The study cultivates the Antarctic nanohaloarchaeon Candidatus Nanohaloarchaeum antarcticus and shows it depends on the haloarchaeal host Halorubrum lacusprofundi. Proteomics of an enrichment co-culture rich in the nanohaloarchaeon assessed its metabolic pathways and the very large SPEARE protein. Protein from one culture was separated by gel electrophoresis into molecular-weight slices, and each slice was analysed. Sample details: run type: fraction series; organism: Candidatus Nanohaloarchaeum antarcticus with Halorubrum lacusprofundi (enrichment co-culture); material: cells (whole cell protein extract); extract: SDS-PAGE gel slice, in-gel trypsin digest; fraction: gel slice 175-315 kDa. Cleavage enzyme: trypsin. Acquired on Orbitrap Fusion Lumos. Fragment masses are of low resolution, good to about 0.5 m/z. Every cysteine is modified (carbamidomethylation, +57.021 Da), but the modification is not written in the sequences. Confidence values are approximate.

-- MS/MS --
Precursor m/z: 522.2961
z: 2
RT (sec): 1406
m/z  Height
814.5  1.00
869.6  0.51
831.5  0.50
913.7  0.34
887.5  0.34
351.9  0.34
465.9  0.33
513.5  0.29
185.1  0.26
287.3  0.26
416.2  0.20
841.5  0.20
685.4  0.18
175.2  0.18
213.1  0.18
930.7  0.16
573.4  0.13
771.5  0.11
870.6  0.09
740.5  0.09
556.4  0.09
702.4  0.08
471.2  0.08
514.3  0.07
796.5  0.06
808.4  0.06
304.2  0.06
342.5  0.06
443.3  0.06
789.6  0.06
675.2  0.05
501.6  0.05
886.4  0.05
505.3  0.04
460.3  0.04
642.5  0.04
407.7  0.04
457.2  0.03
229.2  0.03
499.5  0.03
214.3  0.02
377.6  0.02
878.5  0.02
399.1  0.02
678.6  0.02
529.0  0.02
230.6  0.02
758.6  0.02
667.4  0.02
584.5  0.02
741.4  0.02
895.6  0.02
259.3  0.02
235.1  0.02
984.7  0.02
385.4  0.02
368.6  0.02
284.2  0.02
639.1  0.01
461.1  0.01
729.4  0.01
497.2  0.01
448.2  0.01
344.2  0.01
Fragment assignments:
| m/z | ion |
|---|---|
| 175.2 | y1 +R |
| 304.2 | y2 +E |
| 460.3 | y3 +R |
| 573.4 | y4 +L |
| 702.4 | y5 +E |
| 351.9 | y5++ |
| 831.5 | y6 +E |
| 416.2 | y6++ |
| 930.7 | y7 +V |
| 465.9 | y7++ |
| 213.1 | b2 +IV |
| 471.2 | b4 +EE |
| 740.5 | b6 +LR |
| 869.6 | b7 +E |
| 685.4 | y5-NH3 |
| 814.5 | y6-NH3 |
| 185.1 | a2 |
| 841.5 | a7 |
| 287.3 | y4++ or y2-NH3 |
| 556.4 | y4-NH3 or a5 |
| 513.5 | p-H2O++ |
| 461.1 | y3 M+1 |
| 741.4 | b6 M+1 |
| 870.6 | b7 M+1 |
Call: IVEELRER
Probability correct: 0.99
Formula: C44H78N14O15; Mass error: +0.5 ppm; Cleavages seen: 7 of 7; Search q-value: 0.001; Measured neutral mass: 1042.578 Da